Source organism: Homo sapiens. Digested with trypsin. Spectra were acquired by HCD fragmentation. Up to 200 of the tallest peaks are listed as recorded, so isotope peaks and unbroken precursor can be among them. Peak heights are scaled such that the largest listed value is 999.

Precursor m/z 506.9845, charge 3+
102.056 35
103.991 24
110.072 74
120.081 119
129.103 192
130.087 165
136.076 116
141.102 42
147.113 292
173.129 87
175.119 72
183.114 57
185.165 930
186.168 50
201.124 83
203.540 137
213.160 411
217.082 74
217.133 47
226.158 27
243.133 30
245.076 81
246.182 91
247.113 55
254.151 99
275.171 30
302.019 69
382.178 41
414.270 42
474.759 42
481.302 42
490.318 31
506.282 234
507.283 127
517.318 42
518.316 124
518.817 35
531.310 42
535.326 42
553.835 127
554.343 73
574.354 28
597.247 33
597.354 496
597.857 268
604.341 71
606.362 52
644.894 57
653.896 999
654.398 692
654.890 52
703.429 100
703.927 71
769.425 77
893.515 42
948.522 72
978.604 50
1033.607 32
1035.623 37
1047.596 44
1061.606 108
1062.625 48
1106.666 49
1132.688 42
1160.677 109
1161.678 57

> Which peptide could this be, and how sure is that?
LVLSAGPLRPTPAVK, 99%

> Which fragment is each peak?
y1 at 147.11, y2 at 246.18, y4 at 414.27, y9 at 978.60, y10 at 1035.62, y10^2 at 518.32, y11 at 1106.67, y11^2 at 553.84, y12^2 at 597.35, y13^2 at 653.90, y14^2 at 703.43, b2 at 213.16, y1-H2O at 129.10, y1-NH3 at 130.09, y9-NH3^2 at 481.30, y13-H2O^2 at 644.89, a2 at 185.17, internal LS-CO at 173.13, internal LS-H2O at 183.11, internal LS at 201.12, a2 13C at 186.17, y10^2 13C at 518.82, y12^2 13C at 597.86, y13^2 13C at 654.40, y14^2 13C at 703.93

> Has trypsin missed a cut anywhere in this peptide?
None.

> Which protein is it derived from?
Trans-2,3-enoyl-CoA reductase-like (TECRL, Q5HYJ1), residues 39 to 53.

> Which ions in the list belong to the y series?
y1, y2, y4, y9, y10, y11, y12, y13 and y14.

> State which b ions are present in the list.
b2.